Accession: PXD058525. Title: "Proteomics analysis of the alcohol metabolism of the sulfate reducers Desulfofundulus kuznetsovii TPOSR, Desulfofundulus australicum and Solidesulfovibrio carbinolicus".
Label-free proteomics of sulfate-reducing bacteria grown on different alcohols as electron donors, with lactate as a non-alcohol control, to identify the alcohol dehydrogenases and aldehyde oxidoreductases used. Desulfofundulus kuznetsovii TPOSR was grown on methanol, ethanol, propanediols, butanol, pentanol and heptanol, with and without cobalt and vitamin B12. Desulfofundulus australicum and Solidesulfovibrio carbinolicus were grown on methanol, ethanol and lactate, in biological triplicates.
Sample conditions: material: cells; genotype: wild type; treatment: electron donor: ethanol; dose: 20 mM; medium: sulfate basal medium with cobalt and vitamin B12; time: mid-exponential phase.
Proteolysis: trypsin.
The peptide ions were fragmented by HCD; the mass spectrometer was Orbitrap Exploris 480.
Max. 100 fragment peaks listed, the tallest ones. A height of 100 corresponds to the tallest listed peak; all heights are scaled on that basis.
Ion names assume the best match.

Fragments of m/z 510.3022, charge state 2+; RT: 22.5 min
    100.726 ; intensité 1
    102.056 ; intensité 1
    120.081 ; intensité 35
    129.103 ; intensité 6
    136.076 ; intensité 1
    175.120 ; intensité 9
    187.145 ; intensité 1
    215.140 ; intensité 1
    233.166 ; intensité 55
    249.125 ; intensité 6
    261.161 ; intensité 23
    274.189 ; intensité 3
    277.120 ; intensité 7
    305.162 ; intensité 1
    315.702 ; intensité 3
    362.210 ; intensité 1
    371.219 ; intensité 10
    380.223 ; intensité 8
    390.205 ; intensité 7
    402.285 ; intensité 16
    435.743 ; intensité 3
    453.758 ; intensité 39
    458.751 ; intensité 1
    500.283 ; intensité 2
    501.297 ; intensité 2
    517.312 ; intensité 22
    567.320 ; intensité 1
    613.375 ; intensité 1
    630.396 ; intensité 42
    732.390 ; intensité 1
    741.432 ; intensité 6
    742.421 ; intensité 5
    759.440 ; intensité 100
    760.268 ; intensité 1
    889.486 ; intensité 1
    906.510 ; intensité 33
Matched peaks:
102.056,imm(E)
120.081,imm(F)
175.120,y1
233.166,a2
249.125,FE-CO internal
261.161,b2
274.189,y2
277.120,FE internal
315.702,y5^2
362.210,a3
371.219,y6-H2O^2
380.223,y6^2
390.205,b3
402.285,y3
453.758,y7^2
500.283,y4-NH3
501.297,p-H2O^2
517.312,y4
613.375,y5-NH3
630.396,y5
741.432,y6-H2O
742.421,y6-NH3
759.440,y6
889.486,y7-NH3
906.510,y7
Shortlist: {"LFELDKVR": "near certain"}
Explained intensity: 96%